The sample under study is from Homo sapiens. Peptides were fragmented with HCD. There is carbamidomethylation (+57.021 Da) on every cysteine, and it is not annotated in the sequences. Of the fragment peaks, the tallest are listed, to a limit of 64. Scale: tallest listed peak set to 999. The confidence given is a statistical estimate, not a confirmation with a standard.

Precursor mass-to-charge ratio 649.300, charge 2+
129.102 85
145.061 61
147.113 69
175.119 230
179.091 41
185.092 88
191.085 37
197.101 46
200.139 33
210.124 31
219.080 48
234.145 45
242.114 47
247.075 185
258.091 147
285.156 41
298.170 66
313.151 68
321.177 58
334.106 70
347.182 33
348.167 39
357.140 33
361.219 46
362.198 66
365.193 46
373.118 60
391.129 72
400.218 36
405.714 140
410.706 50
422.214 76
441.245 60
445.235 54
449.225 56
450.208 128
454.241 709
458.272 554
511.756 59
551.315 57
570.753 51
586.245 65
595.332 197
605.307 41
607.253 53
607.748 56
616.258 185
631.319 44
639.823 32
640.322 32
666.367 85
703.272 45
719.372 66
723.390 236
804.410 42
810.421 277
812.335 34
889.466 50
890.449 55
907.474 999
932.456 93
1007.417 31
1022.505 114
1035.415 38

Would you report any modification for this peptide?
Nope.

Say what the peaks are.
145.06 -> b2; 175.12 -> y1; 185.09 -> PS internal; 191.09 -> SM-CO internal; 219.08 -> SM internal; 242.11 -> PSG internal; 247.08 -> MD internal; 258.09 -> b3-H2O; 313.15 -> PSGA internal; 334.11 -> SMD internal; 357.14 -> DPSG internal; 361.22 -> y3; 362.20 -> y7 2+; 373.12 -> b4-H2O; 391.13 -> b4; 405.71 -> y8 2+; 441.25 -> y4-NH3; 445.24 -> y9-H2O 2+; 450.21 -> PSGAH internal; 454.24 -> y9 2+; 458.27 -> y4; 511.76 -> y10 2+; 595.33 -> y5; 666.37 -> y6; 703.27 -> b8; 723.39 -> y7; 810.42 -> y8; 889.47 -> y9-H2O; 890.45 -> y9-NH3; 907.47 -> y9; 1022.51 -> y10

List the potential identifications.
GSMDPSGAHPSVR
Confidence in the match: 99%
Not ruled out: none close